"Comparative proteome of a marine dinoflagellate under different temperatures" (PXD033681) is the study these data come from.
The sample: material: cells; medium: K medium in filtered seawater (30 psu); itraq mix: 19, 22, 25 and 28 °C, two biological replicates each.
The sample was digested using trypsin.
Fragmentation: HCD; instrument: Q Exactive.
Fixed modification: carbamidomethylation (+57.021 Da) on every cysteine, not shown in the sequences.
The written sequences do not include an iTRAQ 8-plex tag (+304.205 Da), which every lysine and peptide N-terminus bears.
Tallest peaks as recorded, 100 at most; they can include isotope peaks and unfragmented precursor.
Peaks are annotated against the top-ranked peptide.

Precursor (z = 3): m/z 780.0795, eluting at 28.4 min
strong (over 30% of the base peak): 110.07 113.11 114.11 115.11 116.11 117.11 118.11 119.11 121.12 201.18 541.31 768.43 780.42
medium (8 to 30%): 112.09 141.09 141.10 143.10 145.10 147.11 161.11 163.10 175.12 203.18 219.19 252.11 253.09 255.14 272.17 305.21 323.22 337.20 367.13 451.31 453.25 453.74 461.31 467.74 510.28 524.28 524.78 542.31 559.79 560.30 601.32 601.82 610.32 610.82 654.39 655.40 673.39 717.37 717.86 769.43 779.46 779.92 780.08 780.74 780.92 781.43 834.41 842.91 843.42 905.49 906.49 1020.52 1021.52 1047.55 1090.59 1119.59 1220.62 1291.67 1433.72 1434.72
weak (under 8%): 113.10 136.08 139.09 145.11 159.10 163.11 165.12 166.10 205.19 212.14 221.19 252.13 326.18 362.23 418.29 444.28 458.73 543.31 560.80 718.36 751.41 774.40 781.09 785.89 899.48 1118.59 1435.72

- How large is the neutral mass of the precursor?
  2337.217 Da, obtained as 3 × (m/z − 1.00728).

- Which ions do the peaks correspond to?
  175.12 y1+ +R, 272.17 y2+ +P, 541.31 y5+ +PTA, 654.39 y6+ +I, 768.43 y7+ +N, 905.49 y8+ +H, 453.25 y8++, 1020.52 y9+ +D, 1119.59 y10+ +V, 1220.62 y11+ +T, 610.82 y11++, 1291.67 y12+ +A, 461.31 b1+ +R, 673.39 b3+ +PD, 337.20 b3++, 467.74 b5++ +CT, 1047.55 b6+ +L, 524.28 b6++, 1118.59 b7+ +A, 559.79 b7++, 610.32 b8++ +T, 1433.72 b10+ +VD, 717.37 b10++, 785.89 b11++ +H, 842.91 b12++ +N, 255.14 y2-NH3+, 326.18 y3-NH3+, 751.41 y7-NH3+, 458.73 b5-H2O++, 601.32 b8-H2O++, 834.41 b12-NH3++, 1090.59 a7+, 774.40 prec-NH3+++, 780.08 prec+++, 252.11 int(HN), 253.09 int(DH), 367.13 int(DHN), 110.07 immonium H, 112.09 immonium R-NH3, 305.21 intact tag, 113.11 reporter ion, 114.11 reporter ion, 115.11 reporter ion, 116.11 reporter ion, 117.11 reporter ion, 118.11 reporter ion, 119.11 reporter ion, 121.12 reporter ion, 524.78 b6++ isotope, 542.31 y5+ isotope, 543.31 y5+ 2nd isotope, 560.30 b7++ isotope, 601.82 b8-H2O++ isotope, 655.40 y6+ isotope, 717.86 b10++ isotope, 718.36 b10++ 2nd isotope, 769.43 y7+ isotope, 843.42 b12++ isotope, 1021.52 y9+ isotope, 1434.72 b10+ isotope, 1435.72 b10+ 2nd isotope

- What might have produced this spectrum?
  RPDCTLATVDHNIPTAPR
How sure: 99%